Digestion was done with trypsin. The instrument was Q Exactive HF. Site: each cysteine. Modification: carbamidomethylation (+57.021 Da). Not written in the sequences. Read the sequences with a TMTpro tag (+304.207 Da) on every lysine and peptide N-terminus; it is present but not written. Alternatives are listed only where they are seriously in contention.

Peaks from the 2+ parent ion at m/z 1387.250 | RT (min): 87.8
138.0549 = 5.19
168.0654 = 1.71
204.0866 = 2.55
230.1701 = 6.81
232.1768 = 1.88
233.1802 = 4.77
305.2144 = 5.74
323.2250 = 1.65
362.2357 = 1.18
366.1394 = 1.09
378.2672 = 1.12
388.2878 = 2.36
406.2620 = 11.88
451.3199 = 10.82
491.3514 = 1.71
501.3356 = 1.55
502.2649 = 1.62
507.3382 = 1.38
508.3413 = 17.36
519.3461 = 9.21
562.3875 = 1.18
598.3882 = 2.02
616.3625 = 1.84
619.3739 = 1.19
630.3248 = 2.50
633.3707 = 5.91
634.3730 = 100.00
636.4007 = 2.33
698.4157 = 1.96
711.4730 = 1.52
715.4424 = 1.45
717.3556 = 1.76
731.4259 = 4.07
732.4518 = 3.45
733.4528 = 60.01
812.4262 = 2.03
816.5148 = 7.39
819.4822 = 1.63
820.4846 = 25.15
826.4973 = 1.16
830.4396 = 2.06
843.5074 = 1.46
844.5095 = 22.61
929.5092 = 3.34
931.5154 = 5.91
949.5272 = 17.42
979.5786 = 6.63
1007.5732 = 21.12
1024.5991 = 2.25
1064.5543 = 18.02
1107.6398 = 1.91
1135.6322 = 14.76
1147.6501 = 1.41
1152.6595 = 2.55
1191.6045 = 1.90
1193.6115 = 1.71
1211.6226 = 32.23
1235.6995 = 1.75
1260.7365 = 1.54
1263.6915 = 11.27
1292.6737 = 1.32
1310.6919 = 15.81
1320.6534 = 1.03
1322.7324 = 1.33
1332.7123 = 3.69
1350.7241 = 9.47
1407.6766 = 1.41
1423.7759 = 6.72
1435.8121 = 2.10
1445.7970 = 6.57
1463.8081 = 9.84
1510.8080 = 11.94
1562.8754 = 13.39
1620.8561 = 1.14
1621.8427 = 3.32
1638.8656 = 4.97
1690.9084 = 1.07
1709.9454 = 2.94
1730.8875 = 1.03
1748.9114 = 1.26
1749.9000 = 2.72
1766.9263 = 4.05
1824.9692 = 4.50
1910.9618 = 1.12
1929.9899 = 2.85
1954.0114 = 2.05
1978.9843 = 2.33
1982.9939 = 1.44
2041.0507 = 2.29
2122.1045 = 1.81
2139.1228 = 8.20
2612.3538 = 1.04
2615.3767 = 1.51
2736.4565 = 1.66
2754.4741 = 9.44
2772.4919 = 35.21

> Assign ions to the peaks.
305.2144 intact tag, 378.2672 a1, 406.2620 b1, 451.3199 y1, 491.3514 a2, 501.3356 b2-18, 502.2649 internal PLYQ, 508.3413 y2, 519.3461 b2, 616.3625 b3-18, 619.3739 y3-17, 630.3248 internal PLYQQ, 634.3730 b3, 636.4007 y3, 715.4424 y4-18, 717.3556 internal PLYQQS, 731.4259 b4, 733.4528 y4, 816.5148 a5, 820.4846 y5, 826.4973 b5-18, 844.5095 b5, 931.5154 y6-18, 949.5272 y6, 979.5786 a6, 1007.5732 b6, 1064.5543 y7, 1107.6398 a7, 1135.6322 b7, 1193.6115 y8-18, 1211.6226 y8, 1235.6995 a8, 1263.6915 b8, 1292.6737 y9-18, 1310.6919 y9, 1322.7324 a9, 1332.7123 b9-18, 1350.7241 b9, 1423.7759 y10, 1435.8121 a10, 1445.7970 b10-18, 1463.8081 b10, 1510.8080 y11, 1562.8754 b11, 1620.8561 y12-18, 1621.8427 y12-17, 1638.8656 y12, 1709.9454 b12, 1748.9114 y13-18, 1749.9000 y13-17, 1766.9263 y13, 1824.9692 b13, 1929.9899 y14, 1954.0114 b14, 2041.0507 b15, 2122.1045 y16-18

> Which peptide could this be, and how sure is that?
TLDPLYQQSLVFDESPQGK
Confidence: firm

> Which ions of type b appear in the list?
b1, b2, b3, b4, b5, b6, b7, b8, b9, b10, b11, b12, b13, b14 and b15.

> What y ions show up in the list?
y1, y2, y3, y4, y5, y6, y7, y8, y9, y10, y11, y12, y13 and y14.

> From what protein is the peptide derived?
Regulating synaptic membrane exocytosis protein 1 (Rims1, Q9JIR4), residues 1522 to 1540.

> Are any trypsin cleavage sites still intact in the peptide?
No missed cleavages.